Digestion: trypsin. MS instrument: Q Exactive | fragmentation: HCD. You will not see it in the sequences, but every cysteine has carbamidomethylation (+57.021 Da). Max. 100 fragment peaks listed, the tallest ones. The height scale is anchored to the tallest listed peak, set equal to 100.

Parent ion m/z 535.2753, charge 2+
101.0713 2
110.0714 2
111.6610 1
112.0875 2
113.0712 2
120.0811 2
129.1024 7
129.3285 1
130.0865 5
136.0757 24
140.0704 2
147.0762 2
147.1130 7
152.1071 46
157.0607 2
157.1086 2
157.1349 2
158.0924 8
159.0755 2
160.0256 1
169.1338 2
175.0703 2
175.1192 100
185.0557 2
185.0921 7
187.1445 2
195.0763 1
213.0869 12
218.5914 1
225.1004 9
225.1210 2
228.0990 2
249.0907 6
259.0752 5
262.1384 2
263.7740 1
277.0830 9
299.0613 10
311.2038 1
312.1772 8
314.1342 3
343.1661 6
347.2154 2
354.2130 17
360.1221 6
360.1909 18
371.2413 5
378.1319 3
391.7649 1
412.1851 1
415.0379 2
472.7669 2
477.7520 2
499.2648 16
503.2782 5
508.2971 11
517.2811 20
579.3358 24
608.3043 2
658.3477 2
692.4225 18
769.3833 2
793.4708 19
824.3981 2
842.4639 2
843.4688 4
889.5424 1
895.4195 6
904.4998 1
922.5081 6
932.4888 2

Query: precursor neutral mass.
The calculation (m/z − 1.00728) × 2 returns 1068.536 Da.

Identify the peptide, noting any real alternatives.
M(+15.99)ETIAK(+68.03)HR (confidence 99%)

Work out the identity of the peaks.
[(175.1192, "y1"), (579.3358, "y4"), (793.4708, "y6"), (692.4225, "y5"), (213.0869, "b2-CH4SO"), (508.2971, "y3"), (277.0830, "b2"), (312.1772, "y2"), (158.0924, "y1-NH3"), (895.4195, "b7"), (922.5081, "y7"), (249.0907, "a2"), (360.1221, "b3-H2O"), (503.2782, "prec-CH4SO^2+"), (259.0752, "b2-H2O"), (314.1342, "b3-CH4SO"), (378.1319, "b3"), (110.0714, "immonium H"), (157.1086, "y1-H2O"), (112.0875, "immonium R-NH3"), (904.4998, "y7-H2O")]

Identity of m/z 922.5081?
The peak at m/z 922.5081 is assigned to y7, which represents the last 7 residues (ETIAKHR), charge 1+.

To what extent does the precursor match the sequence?
Theoretical m/z 535.2766; mass error -2.4 ppm.

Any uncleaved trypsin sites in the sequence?
Count: 0.